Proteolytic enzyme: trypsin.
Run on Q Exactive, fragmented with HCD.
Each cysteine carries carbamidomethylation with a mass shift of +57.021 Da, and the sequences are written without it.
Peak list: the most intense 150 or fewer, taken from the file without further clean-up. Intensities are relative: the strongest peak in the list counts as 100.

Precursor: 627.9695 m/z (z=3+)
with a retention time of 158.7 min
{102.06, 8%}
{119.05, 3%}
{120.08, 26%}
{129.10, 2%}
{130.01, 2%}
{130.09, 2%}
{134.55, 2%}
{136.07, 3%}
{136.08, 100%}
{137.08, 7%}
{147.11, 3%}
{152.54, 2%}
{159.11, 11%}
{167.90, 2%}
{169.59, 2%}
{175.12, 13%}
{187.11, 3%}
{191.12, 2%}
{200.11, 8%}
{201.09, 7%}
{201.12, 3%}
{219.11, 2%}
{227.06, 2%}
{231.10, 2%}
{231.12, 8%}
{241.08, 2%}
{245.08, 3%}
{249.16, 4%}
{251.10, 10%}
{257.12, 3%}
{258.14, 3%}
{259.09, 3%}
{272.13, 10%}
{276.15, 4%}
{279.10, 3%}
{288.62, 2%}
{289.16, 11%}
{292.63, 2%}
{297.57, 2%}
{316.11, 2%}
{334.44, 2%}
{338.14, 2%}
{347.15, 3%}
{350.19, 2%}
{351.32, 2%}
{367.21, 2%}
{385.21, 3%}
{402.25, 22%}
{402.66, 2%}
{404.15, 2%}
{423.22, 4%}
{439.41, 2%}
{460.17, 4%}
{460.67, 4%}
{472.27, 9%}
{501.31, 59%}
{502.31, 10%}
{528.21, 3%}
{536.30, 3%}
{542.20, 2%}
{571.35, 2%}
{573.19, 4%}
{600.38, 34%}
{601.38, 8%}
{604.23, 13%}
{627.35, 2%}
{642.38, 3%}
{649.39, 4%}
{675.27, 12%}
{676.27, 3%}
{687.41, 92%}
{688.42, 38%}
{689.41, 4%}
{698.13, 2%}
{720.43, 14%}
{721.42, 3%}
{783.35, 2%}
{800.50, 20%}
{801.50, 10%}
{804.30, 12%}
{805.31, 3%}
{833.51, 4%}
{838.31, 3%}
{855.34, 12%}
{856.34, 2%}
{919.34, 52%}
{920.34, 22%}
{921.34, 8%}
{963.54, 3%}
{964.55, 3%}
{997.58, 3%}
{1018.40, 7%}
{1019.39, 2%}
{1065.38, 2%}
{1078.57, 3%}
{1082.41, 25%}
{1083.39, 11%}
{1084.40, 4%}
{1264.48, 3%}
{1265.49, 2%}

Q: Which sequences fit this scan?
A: (+43.01)-RM(+15.99)PCAEDYLSVVLNR
Confidence: high

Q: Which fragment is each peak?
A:
- immonium E, 102.06
- immonium Y, 136.08
- immonium Y iso1, 137.08
- int(SV-CO), 159.11
- y1, 175.12
- int(SV), 187.11
- b1, 200.11
- int(AE), 201.09
- int(LS), 201.12
- int(ED-H2O), 227.06
- int(ED), 245.08
- int(DY-CO), 251.10
- y2-NH3, 272.13
- int(DY), 279.10
- y2, 289.16
- int(AED), 316.11
- b5²⁺, 338.14
- b2, 347.15
- y3-NH3, 385.21
- y3, 402.25
- b6²⁺, 402.66
- b7²⁺, 460.17
- b7²⁺ iso1, 460.67
- y4, 501.31
- y4 iso1, 502.31
- y5, 600.38
- y5 iso1, 601.38
- b4, 604.23
- b5, 675.27
- b5 iso1, 676.27
- y6, 687.41
- y6 iso1, 688.42
- y6 iso2, 689.41
- y7, 800.50
- y7 iso1, 801.50
- b6, 804.30
- b6 iso1, 805.31
- b7-CH4SO, 855.34
- b7-CH4SO iso1, 856.34
- b7, 919.34
- b7 iso1, 920.34
- b7 iso2, 921.34
- b8-CH4SO, 1018.40
- b8-NH3, 1065.38
- y9, 1078.57
- b8, 1082.41

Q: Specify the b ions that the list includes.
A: b1, b2, b4, b5, b6, b7 and b8.

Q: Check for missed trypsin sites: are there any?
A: 1, C-terminal to R1.